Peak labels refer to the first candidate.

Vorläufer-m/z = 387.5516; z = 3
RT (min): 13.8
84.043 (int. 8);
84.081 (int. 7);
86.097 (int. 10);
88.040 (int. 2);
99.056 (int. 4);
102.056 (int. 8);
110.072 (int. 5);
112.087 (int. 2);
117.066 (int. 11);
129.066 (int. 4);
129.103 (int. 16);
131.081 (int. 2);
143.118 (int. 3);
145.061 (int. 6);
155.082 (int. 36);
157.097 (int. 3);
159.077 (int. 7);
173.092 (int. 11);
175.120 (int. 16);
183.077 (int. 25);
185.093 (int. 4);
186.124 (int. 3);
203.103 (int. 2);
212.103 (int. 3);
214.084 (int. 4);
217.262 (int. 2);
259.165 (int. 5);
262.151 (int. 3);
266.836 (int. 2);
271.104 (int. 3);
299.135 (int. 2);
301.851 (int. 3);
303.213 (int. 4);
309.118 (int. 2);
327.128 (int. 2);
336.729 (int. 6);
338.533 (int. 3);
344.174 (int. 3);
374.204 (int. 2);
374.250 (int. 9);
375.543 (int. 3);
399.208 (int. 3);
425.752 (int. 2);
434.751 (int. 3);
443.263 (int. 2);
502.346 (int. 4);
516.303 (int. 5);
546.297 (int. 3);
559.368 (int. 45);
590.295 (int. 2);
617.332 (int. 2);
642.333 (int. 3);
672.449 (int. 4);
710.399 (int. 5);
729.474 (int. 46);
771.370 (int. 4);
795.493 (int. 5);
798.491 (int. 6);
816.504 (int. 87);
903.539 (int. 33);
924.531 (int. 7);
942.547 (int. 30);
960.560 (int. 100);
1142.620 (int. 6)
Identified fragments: 175.120: y1 +R, 303.213: y2 +K, 374.250: y3 +A, 502.346: y4 +K, 559.368: y5 +G, 672.449: y6 +L, 336.729: y6 2+, 729.474: y7 +G, 816.504: y8 +S, 903.539: y9 +S, 301.851: y9 3+, 960.560: y10 +G, 516.303: y11 2+ +A, 798.491: y8-H2O, 443.263: y9-H2O 2+, 942.547: y10-H2O, 183.077: b2-H2O, 327.128: b4-H2O, 102.056: a1, 173.092: a2, 117.066: int(GS-CO), 129.066: int(AG), 145.061: int(GS), 186.124: int(GK), 84.043: E-H2O immonium, 84.081: K-NH3 immonium, 86.097: L/I immonium, 112.087: R-NH3 immonium
Peptide candidates:
  EAGSSGLGKAKR	almost certain
Monoisotopic mass: 1159.6309 Da
Error: +1.8 ppm
Share of listed intensity explained: 75%
Bonds covered: 11 of 11
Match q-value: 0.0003
Source protein: PCNA-associated factor (PCLAF, Q15004)
Residues: 85-96
Species: Homo sapiens
Measured neutral mass: 1159.633 Da
Order not fixed by the main ion series: none

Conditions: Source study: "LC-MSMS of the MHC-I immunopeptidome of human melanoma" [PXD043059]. Sample from Homo sapiens. The analysis was done without digesting the sample with a protease. Run on orbitrap.